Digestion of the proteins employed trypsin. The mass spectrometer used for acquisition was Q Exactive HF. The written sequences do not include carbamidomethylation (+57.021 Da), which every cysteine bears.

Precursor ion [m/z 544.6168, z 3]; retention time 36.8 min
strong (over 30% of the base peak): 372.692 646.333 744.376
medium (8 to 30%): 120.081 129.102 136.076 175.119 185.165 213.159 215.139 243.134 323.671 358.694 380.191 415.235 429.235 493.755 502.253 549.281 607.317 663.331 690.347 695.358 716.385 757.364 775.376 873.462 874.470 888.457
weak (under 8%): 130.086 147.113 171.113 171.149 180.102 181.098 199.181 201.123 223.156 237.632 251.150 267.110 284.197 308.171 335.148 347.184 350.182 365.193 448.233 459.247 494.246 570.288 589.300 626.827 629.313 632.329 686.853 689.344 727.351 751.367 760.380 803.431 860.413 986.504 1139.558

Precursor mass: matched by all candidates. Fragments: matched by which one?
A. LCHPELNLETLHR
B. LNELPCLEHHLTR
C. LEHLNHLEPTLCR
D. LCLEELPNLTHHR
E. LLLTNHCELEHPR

Candidate C, LEHLNHLEPTLCR. Matched b and y ions: 1 for A, 2 for B, 20 for C, 2 for D and 1 for E.

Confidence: very strong
Interpreted peaks: 175.119 y1; 215.139 a2; 223.156 internal HL-28; 243.134 b2; 251.150 internal HL; 267.110 internal EH; 323.671 y5^2+; 335.148 y2; 365.193 internal HLN; 372.692 b6^2+; 380.191 b3; 429.235 b7^2+; 448.233 y3; 493.755 b8^2+; 502.253 internal HLNH; 549.281 y4; 570.288 y9^2+; 607.317 b5; 626.827 y10^2+; 629.313 y5-17; 646.333 y5; 695.358 y11^2+; 716.385 a6; 727.351 b6-17; 744.376 b6; 751.367 y12-17^2+; 757.364 y6-18; 775.376 y6; 888.457 y7; 986.504 b8; 1139.558 y9